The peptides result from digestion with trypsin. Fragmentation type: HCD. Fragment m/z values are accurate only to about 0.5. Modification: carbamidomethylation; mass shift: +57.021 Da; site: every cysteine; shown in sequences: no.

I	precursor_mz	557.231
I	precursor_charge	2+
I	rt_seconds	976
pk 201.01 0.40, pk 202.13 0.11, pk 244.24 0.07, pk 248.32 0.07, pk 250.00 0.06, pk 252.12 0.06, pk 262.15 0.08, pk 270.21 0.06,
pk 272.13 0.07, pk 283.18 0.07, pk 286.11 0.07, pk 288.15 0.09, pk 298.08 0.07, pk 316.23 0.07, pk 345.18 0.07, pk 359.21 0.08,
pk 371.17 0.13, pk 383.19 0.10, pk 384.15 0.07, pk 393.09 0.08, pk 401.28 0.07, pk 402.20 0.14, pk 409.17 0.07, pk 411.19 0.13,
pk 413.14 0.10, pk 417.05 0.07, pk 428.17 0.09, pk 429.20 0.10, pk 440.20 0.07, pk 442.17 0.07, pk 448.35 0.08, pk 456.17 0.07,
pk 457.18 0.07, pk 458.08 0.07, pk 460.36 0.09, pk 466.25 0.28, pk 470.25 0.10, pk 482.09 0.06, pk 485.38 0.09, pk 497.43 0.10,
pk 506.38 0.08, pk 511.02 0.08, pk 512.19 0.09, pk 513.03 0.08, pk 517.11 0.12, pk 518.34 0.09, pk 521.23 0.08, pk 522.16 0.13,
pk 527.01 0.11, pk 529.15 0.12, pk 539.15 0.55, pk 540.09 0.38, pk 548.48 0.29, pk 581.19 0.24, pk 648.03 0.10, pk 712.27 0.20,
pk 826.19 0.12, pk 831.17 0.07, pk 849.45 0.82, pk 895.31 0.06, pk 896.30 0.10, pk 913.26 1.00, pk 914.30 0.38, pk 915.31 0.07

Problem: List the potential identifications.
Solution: TVSNMDGM(ox)DK
Conf.: 99%
Other possibilities: none

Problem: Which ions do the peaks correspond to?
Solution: b2 at 201.01; y2 at 262.15; b3-H2O at 270.21; b3 at 288.15; b4 at 402.20; y3 at 409.17; y8²⁺ at 457.18; y4 at 466.25; parent-H2O²⁺ at 548.48; y5 at 581.19; b6 at 648.03; y6 at 712.27; y7 at 826.19; y8-H2O at 895.31; y8-NH3 at 896.30; y8 at 913.26; y8 iso1 at 914.30

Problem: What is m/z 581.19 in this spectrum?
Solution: The peak at m/z 581.19 is assigned to y5, which represents the last 5 residues (DGMDK), charge 1+.